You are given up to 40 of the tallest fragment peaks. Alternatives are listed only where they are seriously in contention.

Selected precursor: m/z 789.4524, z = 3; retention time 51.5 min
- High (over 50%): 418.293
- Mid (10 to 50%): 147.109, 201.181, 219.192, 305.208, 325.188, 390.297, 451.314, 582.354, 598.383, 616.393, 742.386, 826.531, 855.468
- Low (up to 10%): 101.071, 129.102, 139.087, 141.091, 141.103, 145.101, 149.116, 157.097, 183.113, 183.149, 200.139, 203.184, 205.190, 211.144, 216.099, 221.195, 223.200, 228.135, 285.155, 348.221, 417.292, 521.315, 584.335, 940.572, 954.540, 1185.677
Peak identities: {"y1+": 451.314, "y2+": 582.354, "y3+": 742.386, "y4+": 855.468, "y5+": 954.540, "b1+": 418.293, "b3+": 616.393, "b5+": 826.531, "b6+": 940.572, "b9+": 1185.677, "b3-H2O+": 598.383, "a1+": 390.297, "internal GV-CO": 129.102, "internal GV": 157.097, "internal PL-CO": 183.149, "internal LN-CO": 200.139, "internal PL": 211.144, "internal LN": 228.135, "internal GVQ": 285.155, "internal PLN": 325.188, "immonium Q": 101.071}
Candidate: [iTRAQ8plex]-IPTPLNTSGVQVIC[Carbamidomethyl]MK[iTRAQ8plex] (almost certain)
Modified residues: an iTRAQ 8-plex tag on the N-terminus, carbamidomethylation on C14 and an iTRAQ 8-plex tag on K16
Chemical formula: C90[13C]14H180N26[15N]2O29S2
Mass error: +1.3 ppm
Intensity explained: 69%
Backbone bonds with an ion: 10 of 15
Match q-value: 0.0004
Observed mass: 2365.335 Da
Residues whose order the peaks leave open: P2-T3, P4-L5, T7-G9, V10-Q11

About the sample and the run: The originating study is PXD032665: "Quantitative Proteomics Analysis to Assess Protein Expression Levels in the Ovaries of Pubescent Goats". The specimen is from Capra hircus. Conditions of this sample: strain: Anhui white goat; material: ovary; itraq mix: prepubertal and pubertal ovaries. The digestion used trypsin. Tandem mass spectra were obtained on Q Exactive HF.